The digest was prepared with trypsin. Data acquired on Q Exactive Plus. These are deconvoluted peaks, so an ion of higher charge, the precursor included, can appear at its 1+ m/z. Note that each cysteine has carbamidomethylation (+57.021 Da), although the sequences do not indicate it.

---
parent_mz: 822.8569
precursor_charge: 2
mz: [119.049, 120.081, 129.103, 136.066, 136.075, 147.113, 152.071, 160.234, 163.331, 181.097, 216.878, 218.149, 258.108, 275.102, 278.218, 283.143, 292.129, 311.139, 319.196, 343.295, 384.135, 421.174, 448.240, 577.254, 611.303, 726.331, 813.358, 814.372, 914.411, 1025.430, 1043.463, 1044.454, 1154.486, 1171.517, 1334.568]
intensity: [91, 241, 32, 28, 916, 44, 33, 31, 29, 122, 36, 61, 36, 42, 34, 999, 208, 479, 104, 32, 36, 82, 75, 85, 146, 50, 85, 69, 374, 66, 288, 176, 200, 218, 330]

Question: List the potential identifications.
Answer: YFYQETSDYETAK, 0.99

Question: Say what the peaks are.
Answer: [(283.143, "a2+"), (136.075, "Imm-Y"), (311.139, "b2+"), (914.411, "y8+"), (1334.568, "y11+"), (1043.463, "y9+"), (120.081, "Imm-F"), (1171.517, "y10+"), (292.129, "internal-YQ"), (1154.486, "y10-NH3+"), (611.303, "y5+"), (319.196, "y3+"), (577.254, "y10-H2O++"), (813.358, "y7+"), (421.174, "internal-YQE"), (448.240, "y4+"), (1025.430, "y9-H2O+"), (218.149, "y2+"), (726.331, "y6+"), (147.113, "y1+"), (258.108, "internal-QE"), (129.103, "y1-H2O+")]

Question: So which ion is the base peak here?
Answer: m/z 283.143 represents a2+, namely the first 2 residues (YF), charge 1+, minus CO.

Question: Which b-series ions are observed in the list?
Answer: b2.

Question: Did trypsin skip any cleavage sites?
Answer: No, none.